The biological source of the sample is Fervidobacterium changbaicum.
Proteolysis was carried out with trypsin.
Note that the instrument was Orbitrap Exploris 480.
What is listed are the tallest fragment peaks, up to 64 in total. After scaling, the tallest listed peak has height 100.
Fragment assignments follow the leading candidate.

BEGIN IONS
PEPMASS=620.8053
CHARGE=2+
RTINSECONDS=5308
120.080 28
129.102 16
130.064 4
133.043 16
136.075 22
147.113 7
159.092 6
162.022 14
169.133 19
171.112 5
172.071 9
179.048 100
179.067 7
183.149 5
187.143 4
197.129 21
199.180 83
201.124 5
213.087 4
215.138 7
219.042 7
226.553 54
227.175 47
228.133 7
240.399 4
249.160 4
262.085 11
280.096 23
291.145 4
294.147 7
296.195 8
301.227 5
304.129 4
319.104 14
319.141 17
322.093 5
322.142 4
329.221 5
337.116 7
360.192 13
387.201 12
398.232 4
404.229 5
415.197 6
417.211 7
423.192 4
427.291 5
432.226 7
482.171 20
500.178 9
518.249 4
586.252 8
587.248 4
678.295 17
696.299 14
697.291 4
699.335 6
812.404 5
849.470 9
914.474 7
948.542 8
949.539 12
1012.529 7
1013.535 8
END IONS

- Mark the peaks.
  179.048: y(1) | 280.096: y(2) | 337.116: y(3) | 500.178: y(4) | 696.299: y(6) | 227.175: b(2) | 262.085: y(2)-H2O | 319.104: y(3)-H2O | 482.171: y(4)-H2O | 678.295: y(6)-H2O | 199.180: a(2) | 169.133: int. PV-CO | 172.071: int. NG | 197.129: int. PV | 228.133: int. LN | 319.141: int. NGF | 360.192: int. PVY | 417.211: int. PVYG | 432.226: int. LNGF | 120.080: F immonium | 133.043: C(cam) immonium | 136.075: Y immonium

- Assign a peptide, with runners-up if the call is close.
  1) ILNGFPVYGTC[Carbamidomethyl]: 0.99